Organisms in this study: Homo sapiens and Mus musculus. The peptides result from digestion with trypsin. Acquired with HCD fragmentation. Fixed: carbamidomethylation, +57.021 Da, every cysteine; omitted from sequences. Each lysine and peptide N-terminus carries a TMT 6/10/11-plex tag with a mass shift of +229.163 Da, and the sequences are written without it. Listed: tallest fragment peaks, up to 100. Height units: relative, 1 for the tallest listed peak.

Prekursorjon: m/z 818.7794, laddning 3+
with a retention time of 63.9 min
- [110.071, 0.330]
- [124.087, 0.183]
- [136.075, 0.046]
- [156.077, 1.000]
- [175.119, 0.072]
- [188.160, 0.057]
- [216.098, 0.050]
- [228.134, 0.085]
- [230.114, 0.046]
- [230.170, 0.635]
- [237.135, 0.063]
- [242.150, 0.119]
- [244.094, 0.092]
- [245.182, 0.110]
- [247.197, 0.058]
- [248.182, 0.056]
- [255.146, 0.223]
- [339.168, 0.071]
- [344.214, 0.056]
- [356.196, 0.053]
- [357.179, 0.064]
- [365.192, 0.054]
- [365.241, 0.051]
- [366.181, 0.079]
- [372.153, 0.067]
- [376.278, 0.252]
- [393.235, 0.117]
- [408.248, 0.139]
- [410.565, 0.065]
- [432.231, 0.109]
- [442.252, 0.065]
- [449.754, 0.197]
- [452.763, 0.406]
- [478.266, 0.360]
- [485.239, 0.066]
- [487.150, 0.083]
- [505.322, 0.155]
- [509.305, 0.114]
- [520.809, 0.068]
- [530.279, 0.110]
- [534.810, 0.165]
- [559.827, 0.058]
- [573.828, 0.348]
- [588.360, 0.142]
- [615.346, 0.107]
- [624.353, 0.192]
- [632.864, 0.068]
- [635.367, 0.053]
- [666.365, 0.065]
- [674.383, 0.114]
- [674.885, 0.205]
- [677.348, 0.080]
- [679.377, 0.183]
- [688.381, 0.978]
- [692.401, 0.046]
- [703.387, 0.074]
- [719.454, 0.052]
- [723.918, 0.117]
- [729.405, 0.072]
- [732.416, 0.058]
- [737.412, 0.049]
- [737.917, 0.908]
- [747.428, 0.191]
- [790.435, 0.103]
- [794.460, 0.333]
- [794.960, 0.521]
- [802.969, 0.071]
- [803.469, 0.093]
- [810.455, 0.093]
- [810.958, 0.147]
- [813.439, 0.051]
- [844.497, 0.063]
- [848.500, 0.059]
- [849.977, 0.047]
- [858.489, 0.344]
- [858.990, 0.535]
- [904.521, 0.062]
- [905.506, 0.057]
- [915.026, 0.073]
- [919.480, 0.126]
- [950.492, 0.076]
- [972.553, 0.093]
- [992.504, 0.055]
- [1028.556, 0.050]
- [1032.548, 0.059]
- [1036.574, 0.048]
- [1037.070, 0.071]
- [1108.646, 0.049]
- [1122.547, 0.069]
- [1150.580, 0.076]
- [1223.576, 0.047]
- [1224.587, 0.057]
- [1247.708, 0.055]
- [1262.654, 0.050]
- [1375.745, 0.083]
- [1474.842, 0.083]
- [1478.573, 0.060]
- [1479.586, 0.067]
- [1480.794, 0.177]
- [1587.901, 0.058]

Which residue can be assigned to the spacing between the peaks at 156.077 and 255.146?
For a gap of 99.069, the match is valine (V), with residue mass 99.068.

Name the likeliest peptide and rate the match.
1. SDKDLETQVIQLNEQVH (confident)

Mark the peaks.
- imm H, 110.07
- y1, 156.08
- int(NE-CO), 216.10
- int(QV), 228.13
- int(TQ), 230.11
- tag ion, 230.17
- y2-H2O, 237.14
- int(IQ), 242.15
- int(NE), 244.09
- y2, 255.15
- int(LNE-H2O), 339.17
- int(QLN), 356.20
- int(LNE), 357.18
- y3-NH3, 366.18
- int(NEQ), 372.15
- b2, 432.23
- b4++, 452.76
- int(QLNE), 485.24
- b5++, 509.31
- b6++, 573.83
- b7-H2O++, 615.35
- b7++, 624.35
- b8-H2O++, 679.38
- b8++, 688.38
- b9-NH3++, 729.41
- b9++, 737.92
- b10++, 794.46
- b10++ M+1, 794.96
- b11-NH3++, 849.98
- b11++, 858.49
- b11++ M+1, 858.99
- b4, 904.52
- b12++, 915.03
- b14++, 1036.57
- b14++ M+1, 1037.07
- b7, 1247.71
- b8, 1375.75
- b9, 1474.84
- b10, 1587.90

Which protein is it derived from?
Microtubule-associated protein RP/EB family member 2 (MAPRE2, Q15555, Homo sapiens), residues 236 to 252 (not unique: other genes encoding it, 1).

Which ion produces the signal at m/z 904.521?
The identity of the m/z 904.521 peak is b4: the first 4 residues (SDKD), charge 1+.